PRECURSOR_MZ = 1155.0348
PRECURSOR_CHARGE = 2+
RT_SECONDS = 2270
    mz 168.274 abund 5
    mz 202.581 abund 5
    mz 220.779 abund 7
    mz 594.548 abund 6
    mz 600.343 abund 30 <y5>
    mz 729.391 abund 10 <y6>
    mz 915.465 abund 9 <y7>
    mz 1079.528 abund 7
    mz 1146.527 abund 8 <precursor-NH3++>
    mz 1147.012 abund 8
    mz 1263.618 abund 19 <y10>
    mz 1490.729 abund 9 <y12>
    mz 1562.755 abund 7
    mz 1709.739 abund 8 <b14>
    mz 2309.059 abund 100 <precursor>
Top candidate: DKC[Carbamidomethyl]EQSANINAYWEPNTLR
ID confidence: 45%
Alternatives: DKC[Carbamidomethyl]EQSANLNAYWEPNTLR, 45%
I/L variants: identical fragment masses.
Measured neutral mass: 2308.055 Da

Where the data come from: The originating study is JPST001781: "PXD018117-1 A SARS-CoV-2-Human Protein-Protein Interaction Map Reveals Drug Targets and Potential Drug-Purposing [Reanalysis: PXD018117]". Tagged SARS-CoV-2 proteins expressed in human cells, affinity purified with interacting host proteins, digested and analysed by LC-MS/MS on a Q Exactive Plus; results processed with MaxQuant. The proteins underwent trypsin digestion. Instrument: Q Exactive Plus.